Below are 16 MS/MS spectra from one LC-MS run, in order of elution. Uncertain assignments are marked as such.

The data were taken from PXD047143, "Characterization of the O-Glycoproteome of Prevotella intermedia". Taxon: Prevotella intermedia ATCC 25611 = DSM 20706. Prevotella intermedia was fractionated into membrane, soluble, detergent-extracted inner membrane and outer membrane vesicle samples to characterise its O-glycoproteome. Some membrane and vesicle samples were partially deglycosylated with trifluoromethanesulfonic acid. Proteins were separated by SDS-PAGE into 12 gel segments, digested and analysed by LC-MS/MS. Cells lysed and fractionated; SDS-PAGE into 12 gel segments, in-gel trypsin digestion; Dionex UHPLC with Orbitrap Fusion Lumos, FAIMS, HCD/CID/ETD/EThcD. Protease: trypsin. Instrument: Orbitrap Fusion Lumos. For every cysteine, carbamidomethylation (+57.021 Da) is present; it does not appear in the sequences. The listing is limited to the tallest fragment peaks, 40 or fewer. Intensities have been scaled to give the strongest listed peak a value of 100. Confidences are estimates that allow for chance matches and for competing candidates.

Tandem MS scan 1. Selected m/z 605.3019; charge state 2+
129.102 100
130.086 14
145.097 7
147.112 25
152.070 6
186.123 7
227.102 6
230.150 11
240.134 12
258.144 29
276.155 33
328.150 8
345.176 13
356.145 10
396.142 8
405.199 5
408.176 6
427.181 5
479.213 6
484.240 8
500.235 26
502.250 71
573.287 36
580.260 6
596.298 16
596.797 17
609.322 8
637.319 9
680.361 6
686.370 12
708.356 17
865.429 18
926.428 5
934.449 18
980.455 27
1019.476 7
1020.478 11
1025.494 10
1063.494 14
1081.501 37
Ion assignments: none
Leading candidate: unidentified

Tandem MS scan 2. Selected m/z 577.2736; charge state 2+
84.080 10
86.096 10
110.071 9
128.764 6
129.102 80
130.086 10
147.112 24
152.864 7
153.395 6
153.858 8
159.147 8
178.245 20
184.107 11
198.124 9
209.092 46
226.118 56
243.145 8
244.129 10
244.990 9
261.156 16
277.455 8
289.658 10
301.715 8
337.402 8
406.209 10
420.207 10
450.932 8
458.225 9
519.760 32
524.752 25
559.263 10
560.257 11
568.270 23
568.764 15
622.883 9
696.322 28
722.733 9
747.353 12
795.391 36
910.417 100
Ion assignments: y1 +K 147.112, y4 +GTD 420.207, y6 +M[Dioxidation]L 696.322, y7 +V 795.391, y8 +D 910.417, y9(2+) +K 519.760, b2 +DK 244.129, b4 +DV 458.225, y1-H2O 129.102, y1-NH3 130.086, b2-H2O 226.118, p-H2O(2+) 568.270, p-NH3(2+) 568.764, K-NH3 immonium 84.080, L/I immonium 86.096
Leading candidate: DKDVM[Dioxidation]LGTDK
Chance of being right: 85%
Modifications: dioxidation on M5; Elemental formula: C46H80N12O20S; Calculated monoisotopic mass: 1152.5333 Da; Share of listed intensity explained: 61%; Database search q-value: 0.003; Order not fixed by the main ion series: M5-L6, G7-D9

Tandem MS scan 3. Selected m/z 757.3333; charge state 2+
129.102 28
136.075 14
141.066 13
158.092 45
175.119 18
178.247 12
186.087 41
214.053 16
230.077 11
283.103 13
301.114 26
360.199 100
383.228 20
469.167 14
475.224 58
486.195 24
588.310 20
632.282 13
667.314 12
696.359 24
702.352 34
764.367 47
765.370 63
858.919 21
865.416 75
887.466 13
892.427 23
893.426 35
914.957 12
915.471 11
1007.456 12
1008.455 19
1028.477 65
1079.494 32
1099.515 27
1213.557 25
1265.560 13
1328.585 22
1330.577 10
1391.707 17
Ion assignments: y1 +R 175.119, y3 +GQ 360.199, y4 +N[Deamidated] 475.224, y5 +L 588.310, y6 +N 702.352, y7 +Y 865.416, y8 +Y 1028.477, y9 +A 1099.515, y10 +N 1213.557, y11 +D 1328.585, b2 +NA 186.087, b3 +D 301.114, b5 +NA 486.195, b3-H2O 283.103, b5-NH3 469.167, a2 158.092, internal-DN 230.077, Y immonium 136.075
Leading candidate: NADNAYYNLN[Deamidated]GQR
Chance of being right: 99%
Modifications: deamidation on N10; Elemental formula: C63H92N20O24; Calculated monoisotopic mass: 1512.6593 Da; Share of listed intensity explained: 57%; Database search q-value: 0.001; Order not fixed by the main ion series: N1-A2, G11-Q12

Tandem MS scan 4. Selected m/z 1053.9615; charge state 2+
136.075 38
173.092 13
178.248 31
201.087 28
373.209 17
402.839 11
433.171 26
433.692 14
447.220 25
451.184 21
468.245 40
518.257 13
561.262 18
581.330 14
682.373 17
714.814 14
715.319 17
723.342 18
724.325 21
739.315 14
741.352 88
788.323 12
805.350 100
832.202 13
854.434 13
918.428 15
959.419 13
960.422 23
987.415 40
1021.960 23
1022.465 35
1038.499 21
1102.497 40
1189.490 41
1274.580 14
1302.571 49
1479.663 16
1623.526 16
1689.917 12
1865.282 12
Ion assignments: y4 447.220, y5 +N 561.262, y7 +PM[Oxidation] 805.350, y8 +L 918.428, y13(2+) 714.814, b2 +AE 201.087, b4 +YS 451.184, b10 987.415, b11 +W[Oxidation] 1189.490, b12 +L 1302.571, y7-CH4SO 741.352, y7-NH3 788.323, y8-CH4SO 854.434, y9-H2O 1102.497, y14-CH4SO 1479.663, b4-H2O 433.171, a2 173.092, a10 959.419, a12 1274.580, p-CH4SO(2+) 1021.960, Y immonium 136.075, y13(2+) iso1 715.319, p-CH4SO(2+) iso1 1022.465
Leading candidate: AEYSIDGGGHW[Oxidation]LPM[Oxidation]NNEGK
Chance of being right: 30%
Also possible: AEYSIDGGGHW[Oxidation]LP[Oxidation]MNNEGK (confidence 5%)
Positional isomers that this scan does not fully resolve.

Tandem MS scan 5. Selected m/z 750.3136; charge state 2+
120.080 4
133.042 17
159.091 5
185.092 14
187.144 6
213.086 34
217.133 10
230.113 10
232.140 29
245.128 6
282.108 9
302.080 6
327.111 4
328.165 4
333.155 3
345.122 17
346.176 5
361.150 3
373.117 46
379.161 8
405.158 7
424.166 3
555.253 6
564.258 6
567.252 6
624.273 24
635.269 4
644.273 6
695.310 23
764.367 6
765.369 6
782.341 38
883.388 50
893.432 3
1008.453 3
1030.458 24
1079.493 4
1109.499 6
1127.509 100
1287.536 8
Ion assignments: y2 +GR 232.140, y5 +GYD 567.252, y6 +G 624.273, y7 +A 695.310, y8 +S 782.341, y9 +T 883.388, y10 +F 1030.458, y11 +P 1127.509, y11(2+) 564.258, y12 +C 1287.536, y12(2+) 644.273, b2 +[Delta:H(2)C(2)]-AD 213.086, b3 +C 373.117, y11-H2O 1109.499, y11-H2O(2+) 555.253, y12-H2O(2+) 635.269, a2 185.092, a3 345.122, internal-PF-CO 217.133, internal-PF 245.128, internal-PFT-H2O 328.165, internal-PFT 346.176, internal-CPF 405.158, F immonium 120.080, C(cam) immonium 133.042
Leading candidate: [Delta:H(2)C(2)]-ADCPFTSAGGYDGR
Chance of being right: 85%
Modifications: an acetaldehyde adduct on the N-terminus; Calculated monoisotopic mass: 1498.6147 Da; Share of listed intensity explained: 86%; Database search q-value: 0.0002; Order not fixed by the main ion series: A1-D2, G10-D12, G13-R14

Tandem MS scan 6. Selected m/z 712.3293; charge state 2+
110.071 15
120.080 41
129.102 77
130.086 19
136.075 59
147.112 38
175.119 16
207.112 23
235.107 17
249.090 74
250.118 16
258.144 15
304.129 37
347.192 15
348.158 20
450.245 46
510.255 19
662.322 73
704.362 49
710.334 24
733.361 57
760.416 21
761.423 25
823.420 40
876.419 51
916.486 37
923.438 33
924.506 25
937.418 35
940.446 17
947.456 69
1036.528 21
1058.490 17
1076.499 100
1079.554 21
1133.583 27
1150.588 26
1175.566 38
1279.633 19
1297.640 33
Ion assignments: y1 +R 175.119, y4 +FGA 450.245, y6 +PD 662.322, y7 +A 733.361, y8 +E[Methyl] 876.419, y9 +A 947.456, y10 +E 1076.499, y11 +V 1175.566, b2 +M[Oxidation]T 249.090, b3 +V 348.158, y10-H2O 1058.490, F immonium 120.080
Leading candidate: M[Oxidation]TVEAE[Methyl]APDFGAR
Chance of being right: 90%
Modifications: oxidation on M1 and methylation on E6; Elemental formula: C60H94N16O22S; Calculated monoisotopic mass: 1422.6449 Da; Share of listed intensity explained: 43%; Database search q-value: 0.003; Order not fixed by the main ion series: M1-T2, P8-D9, F10-A12

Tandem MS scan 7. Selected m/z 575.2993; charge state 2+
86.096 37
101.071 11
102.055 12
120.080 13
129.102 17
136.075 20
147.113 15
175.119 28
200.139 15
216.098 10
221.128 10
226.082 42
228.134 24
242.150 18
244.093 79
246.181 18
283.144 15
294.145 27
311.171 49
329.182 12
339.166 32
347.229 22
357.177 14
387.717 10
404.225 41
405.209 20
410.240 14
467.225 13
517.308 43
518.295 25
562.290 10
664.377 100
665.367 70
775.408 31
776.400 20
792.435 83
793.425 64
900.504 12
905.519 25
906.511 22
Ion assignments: y1 +R 175.119, y3 +TQ[Deamidated] 405.209, y4 +I 518.295, y5 +F 665.367, y6 +Q 793.425, y7 +I 906.511, b2 +EN 244.093, b3 +I 357.177, y6-H2O 775.408, y6-NH3 776.400, b2-H2O 226.082, b3-H2O 339.166, b4-H2O 467.225, a1 102.055, a2 216.098, a3 329.182, internal-NI-CO 200.139, internal-NI 228.134, internal-IQ 242.150, L/I immonium 86.096, Q immonium 101.071, F immonium 120.080
Leading candidate: ENIQFITQ[Deamidated]R
Chance of being right: 75%
Also possible: ENIQ[Deamidated]FITQR (confidence 10%)
Positional isomers that this scan does not fully resolve.

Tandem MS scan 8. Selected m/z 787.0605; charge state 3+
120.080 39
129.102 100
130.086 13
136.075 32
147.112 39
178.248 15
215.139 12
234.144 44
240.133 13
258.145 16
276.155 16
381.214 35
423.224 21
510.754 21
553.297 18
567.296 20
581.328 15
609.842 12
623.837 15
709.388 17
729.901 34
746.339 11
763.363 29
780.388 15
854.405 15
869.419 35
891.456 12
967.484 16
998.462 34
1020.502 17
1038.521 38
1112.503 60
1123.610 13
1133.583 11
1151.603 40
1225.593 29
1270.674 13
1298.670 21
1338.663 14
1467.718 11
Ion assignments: y1 +K 147.112, y2 +S 234.144, y3 +F 381.214, y5 +SL 581.328, y6 +Q 709.388, y7 +C 869.419, y8 +E 998.462, y9 +N 1112.503, y10 +L 1225.593, y11 +I 1338.663, y12 +E 1467.718, b6 763.363, b7 +K 891.456, b8 +E 1020.502, b8(2+) 510.754, b9 +I 1133.583, b9(2+) 567.296, b10(2+) +L 623.837, y1-H2O 129.102, y1-NH3 130.086, b6-NH3 746.339, internal-KE-H2O 240.133, internal-KE 258.145, F immonium 120.080
Leading candidate: KTEQEFKEILNECQSLFSK via the M+1 peak
Chance of being right: 99%
Modifications: only the fixed ones; Elemental formula: C103H164N26O35S; Calculated monoisotopic mass: 2357.1573 Da; Share of listed intensity explained: 66%; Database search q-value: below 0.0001; Order not fixed by the main ion series: K1-F6, S15-L16

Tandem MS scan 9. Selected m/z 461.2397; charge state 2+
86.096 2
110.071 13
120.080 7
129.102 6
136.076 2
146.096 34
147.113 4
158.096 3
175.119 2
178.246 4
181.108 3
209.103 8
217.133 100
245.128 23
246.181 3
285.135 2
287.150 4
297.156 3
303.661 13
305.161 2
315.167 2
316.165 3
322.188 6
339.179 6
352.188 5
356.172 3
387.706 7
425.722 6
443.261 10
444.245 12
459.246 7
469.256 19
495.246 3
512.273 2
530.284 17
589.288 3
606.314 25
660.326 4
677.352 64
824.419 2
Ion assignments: y2 +RF 322.188, y3 +F 469.256, y4 +H 606.314, y4(2+) 303.661, y5 +A 677.352, y5(2+) 339.179, y6 +F 824.419, b2 +[Delta:H(2)C(2)]-AF 245.128, b3 +A 316.165, y2-NH3 305.161, y4-NH3 589.288, y5-NH3 660.326, a2 217.133, internal-AH-CO 181.108, internal-AH 209.103, internal-HF 285.135, internal-FAH 356.172, internal-AHFR 512.273, H immonium 110.071, F immonium 120.080
Leading candidate: [Delta:H(2)C(2)]-AFAHFRF
Chance of being right: 80%

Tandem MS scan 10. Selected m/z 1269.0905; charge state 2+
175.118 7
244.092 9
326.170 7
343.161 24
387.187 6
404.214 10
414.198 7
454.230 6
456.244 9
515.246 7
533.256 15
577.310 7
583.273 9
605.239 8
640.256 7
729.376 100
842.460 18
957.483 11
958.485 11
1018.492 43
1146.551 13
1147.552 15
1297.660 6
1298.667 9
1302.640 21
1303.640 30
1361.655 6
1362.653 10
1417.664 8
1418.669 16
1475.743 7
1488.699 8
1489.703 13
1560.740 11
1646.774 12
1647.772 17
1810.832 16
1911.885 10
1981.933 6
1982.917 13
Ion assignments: y3 +QEK 404.214, y4 +E 533.256, y6 +PV 729.376, y7 +I 842.460, y8 +D 957.483, y12 1361.655, b6 605.239, y3-NH3 387.187, y4-H2O 515.246, y12-CH4SO 1297.660, b4-H2O 343.161, internal-DIP 326.170, internal-PVEQ 454.230, internal-PVEQE 583.273, y8 iso1 958.485, y12-CH4SO iso1 1298.667, y12 iso1 1362.653
Leading candidate: TGTTEDAADAEIGM[Oxidation]TVDIPVEQEK via the M+1 peak
Chance of being right: 90%
Modifications: oxidation on M14; Elemental formula: C104H170N26O45S; Calculated monoisotopic mass: 2535.1534 Da; Share of listed intensity explained: 46%; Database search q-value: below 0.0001; Order not fixed by the main ion series: T1-D6, A7-I12, G13-V16, P19-V20, Q22-K24

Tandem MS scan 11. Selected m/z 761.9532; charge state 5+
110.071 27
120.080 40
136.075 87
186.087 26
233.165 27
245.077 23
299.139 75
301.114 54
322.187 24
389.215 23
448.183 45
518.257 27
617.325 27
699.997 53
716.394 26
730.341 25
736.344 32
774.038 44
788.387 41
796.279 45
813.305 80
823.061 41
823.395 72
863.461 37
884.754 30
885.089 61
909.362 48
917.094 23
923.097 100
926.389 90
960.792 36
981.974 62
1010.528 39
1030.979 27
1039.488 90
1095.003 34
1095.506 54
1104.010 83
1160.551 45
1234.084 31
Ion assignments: y3 +NQK 389.215, y4 +E 518.257, y5 +V 617.325, y6 +V 716.394, y7 +F 863.461, y8 +F 1010.528, y12(2+) 788.387, y16(2+) 981.974, y18(2+) +EN[Deamidated] 1104.010, y18(3+) 736.344, y19(2+) +I 1160.551, y19(3+) 774.038, y20(2+) +F 1234.084, y20(3+) 823.061, y22(3+) +GQ 884.754, b7 813.305, b8 +L 926.389, y17-NH3(2+) 1030.979, y18-H2O(2+) 1095.003, y18-NH3(2+) 1095.506, b7-NH3 796.279, b8-NH3 909.362, a2 299.139, internal-GQ 186.087, internal-DE 245.077, H immonium 110.071, F immonium 120.080, Y immonium 136.075, y20(3+) iso1 823.395, y22(3+) iso1 885.089
Leading candidate: YYDEAGNLINGQFIEN[Deamidated]GKSDHYQHFFVVENQK via the M+1 peak
Chance of being right: 90%
Modifications: deamidation on N16; Elemental formula: C172H242N44O55; Calculated monoisotopic mass: 3803.7492 Da; Share of listed intensity explained: 74%; Order not fixed by the main ion series: Y1-N7, I9-N10, G11-Q12, E15-N16, G17-D20, H21-H24, N30-K32

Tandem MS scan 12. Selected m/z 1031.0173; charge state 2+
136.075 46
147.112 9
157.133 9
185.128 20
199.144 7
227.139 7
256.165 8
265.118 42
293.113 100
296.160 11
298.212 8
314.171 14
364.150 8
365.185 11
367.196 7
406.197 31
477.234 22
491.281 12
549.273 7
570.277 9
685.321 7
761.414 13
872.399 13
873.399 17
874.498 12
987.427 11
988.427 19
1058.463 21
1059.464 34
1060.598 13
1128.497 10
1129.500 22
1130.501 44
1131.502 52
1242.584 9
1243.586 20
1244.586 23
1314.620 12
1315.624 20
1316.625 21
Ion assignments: y1 +K 147.112, y5 491.281, y8 +NGV 761.414, y9 +I 874.498, y11 +SV 1060.598, b2 +[Delta:H(2)C(2)]-VT 227.139, b3 +S 314.171, b3-H2O 296.160, b4-H2O 367.196, a2 199.144
Leading candidate: [Delta:H(2)C(2)]-VTSANCNDLSVINGVSGTVK
Chance of being right: 40%

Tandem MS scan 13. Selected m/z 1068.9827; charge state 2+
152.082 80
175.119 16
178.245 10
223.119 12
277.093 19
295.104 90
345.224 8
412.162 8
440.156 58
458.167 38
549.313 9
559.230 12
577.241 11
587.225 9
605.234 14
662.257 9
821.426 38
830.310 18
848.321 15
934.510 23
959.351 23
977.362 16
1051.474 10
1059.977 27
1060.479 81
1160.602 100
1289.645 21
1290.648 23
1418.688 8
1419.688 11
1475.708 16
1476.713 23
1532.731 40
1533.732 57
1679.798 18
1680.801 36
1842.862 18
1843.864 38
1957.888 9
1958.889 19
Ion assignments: y1 +R 175.119, y3 +GL 345.224, y5 +GF 549.313, y8 +GTN 821.426, y9 +I 934.510, y11 +PE 1160.602, y12 +E 1289.645, y13 +E 1418.688, y14 +G 1475.708, y15 +G 1532.731, y16 +F 1679.798, y17 +Y 1842.862, y18 +D 1957.888, b2 +[Acetyl]-HD 295.104, b3 +Y 458.167, b4 +F 605.234, b5 +G 662.257, b7 +GE 848.321, b8 +E 977.362, b2-H2O 277.093, b3-H2O 440.156, b4-H2O 587.225, b7-H2O 830.310, b8-H2O 959.351, a1 152.082, a4 577.241, p-H2O(2+) 1059.977, p-NH3(2+) 1060.479, y12 iso1 1290.648, y13 iso1 1419.688, y14 iso1 1476.713, y15 iso1 1533.732, y16 iso1 1680.801, y17 iso1 1843.864, y18 iso1 1958.889
Leading candidate: [Acetyl]-HDYFGGEEPEIGTNGFGLR
Chance of being right: 90%
Modifications: acetylation on the N-terminus; Elemental formula: C95H133N25O32; Calculated monoisotopic mass: 2135.9548 Da; Share of listed intensity explained: 95%; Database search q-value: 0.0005; Order not fixed by the main ion series: P9-E10, G12-N14, G15-F16, G17-L18

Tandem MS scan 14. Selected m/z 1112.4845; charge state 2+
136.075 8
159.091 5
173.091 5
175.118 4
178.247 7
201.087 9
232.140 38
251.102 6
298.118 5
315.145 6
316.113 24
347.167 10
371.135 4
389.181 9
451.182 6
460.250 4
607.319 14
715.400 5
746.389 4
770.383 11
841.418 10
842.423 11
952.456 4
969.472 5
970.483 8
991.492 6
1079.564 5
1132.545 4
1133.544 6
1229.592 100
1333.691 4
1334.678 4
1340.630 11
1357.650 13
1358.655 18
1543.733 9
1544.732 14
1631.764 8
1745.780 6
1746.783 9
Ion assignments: y1 +R 175.118, y2 +G 232.140, y3 +D 347.167, y4 +L 460.250, y5 +F 607.319, y6 +Y 770.383, y7 +A 841.418, y8 +Q 969.472, y9 +Y 1132.545, y10 +P 1229.592, y11 +Q 1357.650, y12 +W 1543.733, y14 +N[Deamidated]S 1745.780, b2 +AE 201.087, b3 +D 316.113, y8-NH3 952.456, y11-NH3 1340.630, a2 173.091, internal-WQ 315.145, internal-QPY 389.181, Y immonium 136.075, W immonium 159.091, y7 iso1 842.423, y9 iso1 1133.544, y11 iso1 1358.655, y12 iso1 1544.732, y14 iso1 1746.783
Leading candidate: AEDYN[Deamidated]SWQPYQAYFLDGR
Chance of being right: 70%
Also possible: AEDYNSWQ[Deamidated]PYQAYFLDGR (confidence 15%)
Positional isomers that this scan does not fully resolve.

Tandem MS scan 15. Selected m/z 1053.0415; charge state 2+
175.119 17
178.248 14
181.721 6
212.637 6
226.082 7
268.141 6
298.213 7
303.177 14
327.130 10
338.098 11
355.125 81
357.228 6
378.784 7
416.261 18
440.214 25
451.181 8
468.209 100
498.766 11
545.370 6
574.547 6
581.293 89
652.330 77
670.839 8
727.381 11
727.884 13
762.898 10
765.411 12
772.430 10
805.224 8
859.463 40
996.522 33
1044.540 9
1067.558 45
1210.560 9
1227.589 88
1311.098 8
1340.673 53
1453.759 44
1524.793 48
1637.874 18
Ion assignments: y1 +R 175.119, y2 +Q 303.177, y3 +L 416.261, y6 +NEI 772.430, y7 +S 859.463, y8 +H 996.522, y9 +A 1067.558, y10 +C 1227.589, y11 +L 1340.673, y11(2+) 670.839, y12 +L 1453.759, y12(2+) 727.381, y13 +A 1524.793, y13(2+) 762.898, y14 +L 1637.874, b2 +[Glu->pyro-Glu]-EN 226.082, b3 +E 355.125, b4 +L 468.209, b5 +L 581.293, b6 +A 652.330, b7 +L 765.411, y10-NH3 1210.560, b3-NH3 338.098, b4-NH3 451.181, a3 327.130, a4 440.214, internal-LLA 298.213, y12(2+) iso1 727.884
Leading candidate: [Glu->pyro-Glu]-ENELLALLCAHSNEILQR
Chance of being right: 75%

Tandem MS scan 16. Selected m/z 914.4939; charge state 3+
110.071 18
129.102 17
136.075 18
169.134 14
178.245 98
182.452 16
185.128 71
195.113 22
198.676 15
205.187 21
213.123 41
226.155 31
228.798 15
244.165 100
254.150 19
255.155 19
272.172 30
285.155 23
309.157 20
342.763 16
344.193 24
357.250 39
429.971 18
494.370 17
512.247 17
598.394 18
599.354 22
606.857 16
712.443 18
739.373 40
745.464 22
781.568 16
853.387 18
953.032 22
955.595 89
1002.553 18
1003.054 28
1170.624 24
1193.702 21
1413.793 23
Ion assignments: y2 +PK 244.165, y3 +L 357.250, y5 +LQ 598.394, y6 +F 745.464, y8 +PI 955.595, y10 +TH 1193.702, y12 +GY 1413.793, b2 +[Delta:H(2)C(2)]-VS 213.123, b5 +NQG 512.247, b7 +NL 739.373, y1-H2O 129.102, y2-H2O 226.155, b2-H2O 195.113, b3-H2O 309.157, a2 185.128, internal-GNL 285.155, internal-PIFLQ 599.354, internal-PIFLQL 712.443, H immonium 110.071, Y immonium 136.075
Leading candidate: [Delta:H(2)C(2)]-VSNQGNLVEFTLGYTHPIFLQLPK
Chance of being right: 40%